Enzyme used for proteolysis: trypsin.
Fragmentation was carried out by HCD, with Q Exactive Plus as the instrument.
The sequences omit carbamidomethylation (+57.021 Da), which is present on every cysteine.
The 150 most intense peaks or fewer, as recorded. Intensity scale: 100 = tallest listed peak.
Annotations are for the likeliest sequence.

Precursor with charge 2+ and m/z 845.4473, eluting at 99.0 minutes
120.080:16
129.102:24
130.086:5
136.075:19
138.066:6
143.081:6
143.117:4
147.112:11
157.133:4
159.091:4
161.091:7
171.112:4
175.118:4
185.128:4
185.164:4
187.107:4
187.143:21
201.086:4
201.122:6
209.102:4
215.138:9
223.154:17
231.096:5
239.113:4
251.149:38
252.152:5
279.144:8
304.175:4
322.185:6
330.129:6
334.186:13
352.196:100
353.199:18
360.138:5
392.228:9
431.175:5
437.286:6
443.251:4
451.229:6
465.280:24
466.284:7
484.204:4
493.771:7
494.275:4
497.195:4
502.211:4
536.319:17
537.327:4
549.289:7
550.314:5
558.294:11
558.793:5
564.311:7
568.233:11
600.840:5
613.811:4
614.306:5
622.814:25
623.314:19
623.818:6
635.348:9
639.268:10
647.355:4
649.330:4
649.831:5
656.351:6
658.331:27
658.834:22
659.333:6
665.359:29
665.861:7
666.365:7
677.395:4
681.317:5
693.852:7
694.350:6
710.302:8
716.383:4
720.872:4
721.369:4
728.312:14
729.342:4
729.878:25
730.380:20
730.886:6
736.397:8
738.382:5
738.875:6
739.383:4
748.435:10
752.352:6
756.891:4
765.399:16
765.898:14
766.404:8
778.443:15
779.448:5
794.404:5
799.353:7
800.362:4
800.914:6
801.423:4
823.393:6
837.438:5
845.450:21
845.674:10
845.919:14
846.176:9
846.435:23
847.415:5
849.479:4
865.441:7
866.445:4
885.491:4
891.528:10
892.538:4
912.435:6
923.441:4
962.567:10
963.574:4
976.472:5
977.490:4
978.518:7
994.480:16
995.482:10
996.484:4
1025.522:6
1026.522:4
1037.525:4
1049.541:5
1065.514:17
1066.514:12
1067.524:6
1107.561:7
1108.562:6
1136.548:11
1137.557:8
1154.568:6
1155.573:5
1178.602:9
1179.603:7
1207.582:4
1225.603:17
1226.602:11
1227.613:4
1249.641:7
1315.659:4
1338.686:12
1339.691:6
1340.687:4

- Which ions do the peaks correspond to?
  [(161.091, "y2"), (728.312, "y7"), (799.353, "y8"), (912.435, "y9"), (1025.522, "y10"), (1154.568, "y11"), (1225.603, "y12"), (1338.686, "y13"), (738.382, "y14²⁺"), (215.138, "b2"), (352.196, "b3"), (465.280, "b4"), (536.319, "b5"), (665.359, "b6"), (778.443, "b7"), (891.528, "b8"), (962.567, "b9"), (550.314, "b10²⁺"), (600.840, "b11²⁺"), (729.878, "b13²⁺"), (765.399, "b14²⁺"), (800.914, "b15²⁺"), (143.081, "y2-H2O"), (710.302, "y7-H2O"), (1136.548, "y11-H2O"), (1207.582, "y12-H2O"), (334.186, "b3-H2O"), (647.355, "b6-H2O"), (656.351, "b12-H2O²⁺"), (720.872, "b13-H2O²⁺"), (187.143, "a2"), (437.286, "a4"), (157.133, "internal LA-CO"), (185.128, "internal LA"), (201.086, "internal AE"), (209.102, "internal AH"), (223.154, "internal IH-CO"), (231.096, "internal TE"), (239.113, "internal HT"), (251.149, "internal IH"), (322.185, "internal HLA"), (330.129, "internal EEA"), (360.138, "internal TEE"), (431.175, "internal TEEA"), (451.229, "internal HLAE"), (497.195, "internal HTEE"), (252.152, "internal IH 13C"), (353.199, "b3 13C"), (466.284, "b4 13C"), (537.327, "b5 13C"), (666.365, "b6 13C"), (721.369, "b13-H2O²⁺ 13C"), (730.380, "b13²⁺ 13C"), (730.886, "b13²⁺ 13C2"), (765.898, "b14²⁺ 13C"), (766.404, "b14²⁺ 13C2"), (779.448, "b7 13C"), (800.362, "y8 13C"), (892.538, "b8 13C"), (963.574, "b9 13C"), (1026.522, "y10 13C"), (1137.557, "y11-H2O 13C"), (1155.573, "y11 13C"), (1226.602, "y12 13C"), (1227.613, "y12 13C2"), (1339.691, "y13 13C"), (1340.687, "y13 13C2")]

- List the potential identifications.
  TIHLAEILAHTEEAAA (almost certain, 99%)

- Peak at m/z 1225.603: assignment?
  The identity of the m/z 1225.603 peak is y12: the last 12 residues (AEILAHTEEAAA), charge 1+.

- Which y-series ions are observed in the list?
  y2, y7, y8, y9, y10, y11, y12, y13 and y14.